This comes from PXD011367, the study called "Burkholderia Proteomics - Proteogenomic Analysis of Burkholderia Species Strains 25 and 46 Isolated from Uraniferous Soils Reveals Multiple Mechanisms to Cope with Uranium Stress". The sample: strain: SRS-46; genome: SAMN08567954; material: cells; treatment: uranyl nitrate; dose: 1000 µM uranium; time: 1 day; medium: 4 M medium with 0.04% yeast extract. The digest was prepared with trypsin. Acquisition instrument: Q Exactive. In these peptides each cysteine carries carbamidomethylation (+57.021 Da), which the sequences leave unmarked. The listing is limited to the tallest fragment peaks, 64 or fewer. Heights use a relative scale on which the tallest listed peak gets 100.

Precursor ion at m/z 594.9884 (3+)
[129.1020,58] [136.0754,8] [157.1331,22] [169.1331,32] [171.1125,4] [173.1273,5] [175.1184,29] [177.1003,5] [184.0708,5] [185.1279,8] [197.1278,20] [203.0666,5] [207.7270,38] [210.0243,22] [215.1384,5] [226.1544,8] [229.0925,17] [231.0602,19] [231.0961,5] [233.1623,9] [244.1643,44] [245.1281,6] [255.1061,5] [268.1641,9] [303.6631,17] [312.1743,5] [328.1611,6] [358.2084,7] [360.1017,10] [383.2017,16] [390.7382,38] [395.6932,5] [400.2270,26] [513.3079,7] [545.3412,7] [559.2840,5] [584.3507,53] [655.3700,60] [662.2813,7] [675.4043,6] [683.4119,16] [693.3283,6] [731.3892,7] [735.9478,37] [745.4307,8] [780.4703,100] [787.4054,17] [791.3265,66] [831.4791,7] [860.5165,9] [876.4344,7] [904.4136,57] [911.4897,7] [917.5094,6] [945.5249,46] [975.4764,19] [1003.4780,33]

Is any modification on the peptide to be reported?
No modifications to list.

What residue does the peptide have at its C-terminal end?
Arginine, written R.

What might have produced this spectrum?
AGRFDDEIVPVAIPQR 0.99

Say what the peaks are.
{"internal AI-CO": 157.1331, "internal VP-CO": 169.1331, "internal VA": 171.1125, "y1": 175.1184, "internal AI": 185.1279, "internal VP": 197.1278, "internal DD-CO": 203.0666, "internal DD": 231.0602, "internal PVA": 268.1641, "internal DDE": 360.1017, "y3-NH3": 383.2017, "y7²⁺": 390.7382, "y3": 400.2270, "y4": 513.3079, "y5": 584.3507, "b6": 662.2813, "y6": 683.4119, "y7": 780.4703, "b7": 791.3265, "b8": 904.4136, "a9": 975.4764, "b9": 1003.4780}

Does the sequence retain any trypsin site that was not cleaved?
1 (after R3).

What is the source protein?
Acetyl-CoA C-acetyltransferase (DF015_34245, A0AB74D1V7, Burkholderia ubonensis), residues 192 to 207.

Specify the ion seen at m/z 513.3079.
Peak at m/z 513.3079, assigned y4: the last 4 residues (IPQR), charge 1+.

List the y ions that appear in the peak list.
y1, y3, y4, y5, y6 and y7.